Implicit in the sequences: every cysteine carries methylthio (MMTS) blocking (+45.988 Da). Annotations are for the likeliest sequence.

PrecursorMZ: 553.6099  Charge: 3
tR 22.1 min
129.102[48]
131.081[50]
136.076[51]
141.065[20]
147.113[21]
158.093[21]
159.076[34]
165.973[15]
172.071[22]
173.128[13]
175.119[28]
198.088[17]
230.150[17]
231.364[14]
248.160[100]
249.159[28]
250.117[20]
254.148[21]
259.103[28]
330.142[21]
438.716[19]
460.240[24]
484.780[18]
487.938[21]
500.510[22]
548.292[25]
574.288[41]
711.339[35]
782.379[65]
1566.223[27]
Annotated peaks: 248.160 is y2, 782.379 is y7, 136.076 is Imm-Y, 131.081 is a2, 129.102 is y1-H2O, 574.288 is y5, 711.339 is y6, 159.076 is b2, 259.103 is int(SGN), 548.292 is y10 2+, 460.240 is y4, 172.071 is int(GN), 330.142 is b4, 147.113 is y1, 141.065 is b2-H2O, 198.088 is b3-H2O, 230.150 is y2-H2O
Proposed peptide: ASGNYATVIAHNPDTK - 0.99
Elemental formula: C71H111N21O25 | Monoisotopic mass: 1657.8060 Da | Precursor error: +1.1 ppm | Intensity explained: 70% | Cleavages seen: 9 of 15 | Protein match: Large ribosomal subunit protein uL2 (LOC103514987, A0A1S3DB40) | Location: 129-144 | Taxon: Diaphorina citri | Order not shown by the fragments: A1-S2, G3-N4, Y5-A6, T7-I9, P13-D14

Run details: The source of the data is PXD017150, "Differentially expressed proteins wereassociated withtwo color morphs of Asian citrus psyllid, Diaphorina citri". The sample was obtained from Diaphorina citri. Protein cleavage by trypsin. Instrument | Q Exactive.